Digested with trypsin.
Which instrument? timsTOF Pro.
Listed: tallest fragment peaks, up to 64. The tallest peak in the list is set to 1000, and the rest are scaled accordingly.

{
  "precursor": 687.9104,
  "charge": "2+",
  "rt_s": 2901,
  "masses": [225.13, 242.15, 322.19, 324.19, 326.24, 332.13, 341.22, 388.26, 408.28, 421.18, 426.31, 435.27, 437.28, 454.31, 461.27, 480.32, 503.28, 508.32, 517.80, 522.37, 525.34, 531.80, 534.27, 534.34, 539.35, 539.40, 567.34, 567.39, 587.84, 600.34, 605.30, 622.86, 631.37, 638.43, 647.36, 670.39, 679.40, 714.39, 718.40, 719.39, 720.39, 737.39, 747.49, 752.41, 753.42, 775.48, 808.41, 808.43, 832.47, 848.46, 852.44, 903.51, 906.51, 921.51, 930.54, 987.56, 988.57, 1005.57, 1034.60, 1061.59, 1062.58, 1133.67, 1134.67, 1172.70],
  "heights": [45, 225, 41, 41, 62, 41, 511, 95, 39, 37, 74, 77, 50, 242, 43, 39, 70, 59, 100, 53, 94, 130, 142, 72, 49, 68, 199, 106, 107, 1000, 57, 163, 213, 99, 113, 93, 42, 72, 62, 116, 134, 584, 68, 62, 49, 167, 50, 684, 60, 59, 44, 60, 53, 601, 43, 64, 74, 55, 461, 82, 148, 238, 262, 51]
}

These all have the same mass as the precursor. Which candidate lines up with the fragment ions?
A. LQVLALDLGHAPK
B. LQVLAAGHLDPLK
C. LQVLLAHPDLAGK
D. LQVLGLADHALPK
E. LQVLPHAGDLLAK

Chosen: C (LQVLLAHPDLAGK).

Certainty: very strong, 99%
Fragment matches: 225.13 [b2-NH3] | 242.15 [b2] | 322.19 [internal LAH] | 324.19 [b3-NH3] | 326.24 [internal VLL] | 341.22 [b3] | 388.26 [y4] | 421.18 [internal AHPD] | 426.31 [a4] | 435.27 [internal LLAH] | 437.28 [b4-NH3] | 454.31 [b4] | 461.27 [y9++] | 503.28 [y5] | 517.80 [y10++] | 539.40 [a5] | 567.34 [y11++] | 567.39 [b5] | 600.34 [y6] | 631.37 [y12++] | 638.43 [b6] | 679.40 [prec-NH3++] | 719.39 [y7-H2O] | 737.39 [y7] | 747.49 [a7] | 775.48 [b7] | 808.43 [y8] | 903.51 [y9-H2O] | 921.51 [y9] | 987.56 [b9] | 988.57 [b9 isotope] | 1034.60 [y10] | 1133.67 [y11] | 1134.67 [y11 isotope]